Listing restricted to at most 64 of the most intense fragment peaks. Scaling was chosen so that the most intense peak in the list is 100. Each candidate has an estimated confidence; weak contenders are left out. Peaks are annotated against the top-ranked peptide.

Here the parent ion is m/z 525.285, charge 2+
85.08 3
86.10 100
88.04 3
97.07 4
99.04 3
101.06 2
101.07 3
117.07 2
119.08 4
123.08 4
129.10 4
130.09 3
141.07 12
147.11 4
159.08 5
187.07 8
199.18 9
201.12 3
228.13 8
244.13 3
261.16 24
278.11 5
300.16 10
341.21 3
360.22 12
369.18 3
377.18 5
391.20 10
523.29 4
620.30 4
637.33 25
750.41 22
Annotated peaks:
147.11: y1 +K
261.16: y2 +N
360.22: y3 +V
523.29: y4 +Y
637.33: y5 +N
750.41: y6 +I
187.07: b2 +AD
300.16: b3 +I
129.10: y1-H2O
130.09: y1-NH3
244.13: y2-NH3
620.30: y5-NH3
159.08: a2
228.13: internal IN
278.11: internal NY
341.21: internal IIN
377.18: internal NYV
391.20: internal INY
86.10: imm L/I
88.04: imm D
Sequence: ADIINYVNK 0.99
PTMs: none
Chemical formula: C47H76N12O15
Bonds covered: 7 of 8
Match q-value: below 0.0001
Source protein: Uncharacterized protein (CHLRE_07g321400v5, A0A2K3DJ22)
Location: 236-244
Taxon: Chlamydomonas reinhardtii
Order not fixed by the main ion series: A1-D2

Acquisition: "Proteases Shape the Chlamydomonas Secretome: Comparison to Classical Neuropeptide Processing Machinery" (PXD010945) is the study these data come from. Biological source: Chlamydomonas reinhardtii. Experimental condition: material: soluble secretome of mating gametes; extract: SDS-PAGE gel slice, tryptic digest. enzyme=trypsin. What were the spectra measured on? Orbitrap Fusion.